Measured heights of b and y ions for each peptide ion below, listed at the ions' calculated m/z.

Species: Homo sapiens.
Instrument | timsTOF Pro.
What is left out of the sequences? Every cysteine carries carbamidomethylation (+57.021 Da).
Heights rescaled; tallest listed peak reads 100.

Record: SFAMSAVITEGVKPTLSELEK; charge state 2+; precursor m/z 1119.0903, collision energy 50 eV
235.108, 90 <b2>; 276.155, 53 <y2>; 306.145, 75 <b3>; 389.239, 56 <y3>; 437.185, 25 <b4>
518.282, 45 <y4>; 524.217, 17 <b5>; 595.254, 100 <b6>; 605.314, 45 <y5>; 694.323, 71 <b7>
718.398, 52 <y6>; 807.407, 45 <b8>; 819.446, 17 <y7>; 908.455, 10 <b9>; 916.499, 32 <y8>
1037.497, 52 <b10>; 1044.594, 62 <y9>; 1094.519, 44 <b11>; 1193.587, 9 <b12>; 1200.683, 45 <y11>
1329.726, 30 <y12>; 1430.774, 41 <y13>; 1543.858, 20 <y14>; 1632.867, 8 <b16>; 1642.926, 37 <y15>

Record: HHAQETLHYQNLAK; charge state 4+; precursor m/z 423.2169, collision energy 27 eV
218.150, 70 <y2>; 275.125, 91 <b2>; 302.135, 40 <b5(2+)>; 331.234, 76 <y3>; 346.162, 81 <b3>
437.233, 100 <y7(2+)>; 445.277, 46 <y4>; 474.221, 11 <b4>; 477.731, 44 <b8(2+)>; 559.262, 56 <b9(2+)>
573.336, 72 <y5>; 603.263, 12 <b5>; 608.820, 85 <y10(2+)>; 680.313, 53 <b11(2+)>; 704.311, 25 <b6>
736.399, 36 <y6>; 772.374, 70 <b13(2+)>; 817.395, 32 <b7>; 954.454, 62 <b8>

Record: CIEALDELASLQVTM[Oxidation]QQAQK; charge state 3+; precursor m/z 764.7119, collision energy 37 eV
274.122, 54 <b2>; 275.171, 33 <y2>; 346.208, 40 <y3>; 375.184, 39 <y6(2+)>; 403.165, 49 <b3>
425.708, 62 <y7(2+)>; 474.202, 54 <b4>; 474.267, 56 <y4>; 475.242, 30 <y8(2+)>; 539.271, 43 <y9(2+)>
587.286, 40 <b5>; 595.814, 39 <y10(2+)>; 602.326, 38 <y5>; 639.330, 16 <y11(2+)>; 702.313, 32 <b6>
749.361, 35 <y6>; 795.911, 43 <y14(2+)>; 831.355, 100 <b7>; 850.409, 71 <y7>; 853.425, 34 <y15(2+)>
944.439, 13 <b8>; 945.485, 15 <y17(2+)>; 949.477, 43 <y8>; 1015.477, 29 <b9>; 1077.536, 25 <y9>
1102.509, 12 <b10>; 1190.620, 39 <y10>; 1215.593, 23 <b11>; 1277.652, 26 <y11>

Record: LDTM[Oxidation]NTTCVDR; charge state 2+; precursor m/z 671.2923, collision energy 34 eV
389.214, 74 <y3>; 477.201, 85 <b4>; 549.245, 100 <y4>; 650.293, 36 <y5>; 692.292, 58 <b6>
751.340, 58 <y6>; 865.383, 84 <y7>; 1012.419, 64 <y8>; 1113.466, 79 <y9>

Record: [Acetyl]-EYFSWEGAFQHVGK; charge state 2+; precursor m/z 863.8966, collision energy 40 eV
204.134, 57 <y2>; 303.203, 61 <y3>; 335.124, 60 <b2>; 440.262, 100 <y4>; 482.192, 54 <b3>
568.320, 56 <y5>; 569.224, 81 <b4>; 715.389, 25 <y6>; 755.304, 24 <b5>; 786.426, 71 <y7>
843.447, 46 <y8>; 884.346, 9 <b6>; 941.368, 42 <b7>; 972.490, 52 <y9>; 1158.569, 38 <y10>
1159.473, 34 <b9>; 1245.601, 17 <y11>; 1392.670, 19 <y12>

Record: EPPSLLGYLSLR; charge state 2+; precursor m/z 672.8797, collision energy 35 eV
227.103, 17 <b2>; 288.203, 21 <y2>; 375.235, 16 <y3>; 411.187, 23 <b4>; 488.319, 26 <y4>
637.356, 25 <b6>; 651.382, 29 <y5>; 694.377, 14 <b7>; 708.404, 100 <y6>; 821.488, 61 <y7>
857.440, 12 <b8>; 934.572, 15 <y8>; 1021.604, 10 <y9>; 1118.657, 34 <y10>

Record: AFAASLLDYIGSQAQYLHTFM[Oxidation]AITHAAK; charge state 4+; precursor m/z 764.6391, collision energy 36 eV
219.113, 43 <b2>; 290.150, 41 <b3>; 361.187, 53 <b4>; 426.246, 28 <y4>; 448.219, 7 <b5>
503.263, 36 <y9(2+)>; 527.294, 46 <y5>; 561.303, 40 <b6>; 622.316, 73 <y11(2+)>; 640.378, 32 <y6>
674.387, 58 <b7>; 678.858, 42 <y12(2+)>; 711.415, 20 <y7>; 789.414, 31 <b8>; 824.419, 70 <y14(2+)>
859.938, 7 <y15(2+)>; 923.967, 38 <y16(2+)>; 952.477, 53 <b9>; 967.483, 100 <y17(2+)>; 995.994, 34 <y18(2+)>
1052.536, 10 <y19(2+)>; 1134.068, 36 <y20(2+)>; 1243.625, 21 <y11>

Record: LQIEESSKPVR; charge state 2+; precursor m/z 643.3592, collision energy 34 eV
242.150, 80 <b2>; 274.187, 50 <y2>; 371.240, 62 <y3>; 484.277, 36 <b4>; 499.335, 10 <y4>
586.367, 90 <y5>; 613.319, 23 <b5>; 673.399, 91 <y6>; 802.442, 28 <y7>; 931.484, 81 <y8>
1044.568, 100 <y9>; 1172.627, 44 <y10>

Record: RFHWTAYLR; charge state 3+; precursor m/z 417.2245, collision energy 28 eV
288.203, 14 <y2>; 304.177, 30 <b2>; 312.179, 31 <y5(2+)>; 314.161, 24 <b4(2+)>; 400.204, 32 <b6(2+)>
441.236, 100 <b3>; 451.266, 28 <y3>; 473.748, 18 <y7(2+)>; 522.303, 49 <y4>; 623.351, 58 <y5>
627.315, 20 <b4>; 799.400, 22 <b6>; 809.430, 3 <y6>

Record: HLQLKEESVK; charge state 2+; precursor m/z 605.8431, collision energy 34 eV
246.181, 36 <y2>; 251.150, 68 <b2>; 379.209, 41 <b3>; 462.256, 27 <y4>; 492.293, 90 <b4>
591.298, 49 <y5>; 620.388, 28 <b5>; 719.393, 52 <y6>; 749.430, 6 <b6>; 832.477, 41 <y7>
878.473, 17 <b7>; 960.536, 100 <y8>; 965.505, 15 <b8>; 1064.573, 11 <b9>; 1073.620, 29 <y9>

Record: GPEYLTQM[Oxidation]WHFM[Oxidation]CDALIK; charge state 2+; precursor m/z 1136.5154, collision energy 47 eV
373.281, 61 <y3>; 444.318, 100 <y4>; 447.187, 9 <b4>; 559.345, 11 <y5>; 560.271, 9 <b5>
661.319, 38 <b6>; 719.376, 58 <y6>; 789.378, 20 <b7>; 866.411, 42 <y7>; 936.413, 11 <b8>
1013.479, 10 <y8>; 1150.538, 13 <y9>; 1259.551, 25 <b10>

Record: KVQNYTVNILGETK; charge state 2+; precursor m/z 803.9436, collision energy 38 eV
248.160, 73 <y2>; 356.229, 43 <b3>; 434.225, 100 <y4>; 470.272, 12 <b4>; 547.309, 81 <y5>
633.336, 62 <b5>; 660.393, 32 <y6>; 734.383, 29 <b6>; 774.436, 31 <y7>; 833.452, 63 <b7>
873.504, 60 <y8>; 947.495, 40 <b8>; 974.552, 53 <y9>; 1060.579, 67 <b9>; 1137.615, 52 <y10>
1173.663, 33 <b10>; 1230.684, 29 <b11>; 1251.658, 73 <y11>; 1359.727, 30 <b12>; 1379.717, 23 <y12>
1460.774, 35 <b13>; 1478.785, 41 <y13>

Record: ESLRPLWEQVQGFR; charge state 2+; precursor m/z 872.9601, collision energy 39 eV
330.166, 92 <b3>; 379.209, 100 <y3>; 486.267, 18 <b4>; 606.336, 79 <y5>; 734.394, 78 <y6>
863.437, 53 <y7>; 882.483, 58 <b7>; 1011.526, 17 <b8>; 1049.516, 35 <y8>; 1238.653, 65 <b10>
1259.653, 53 <y10>; 1366.711, 33 <b11>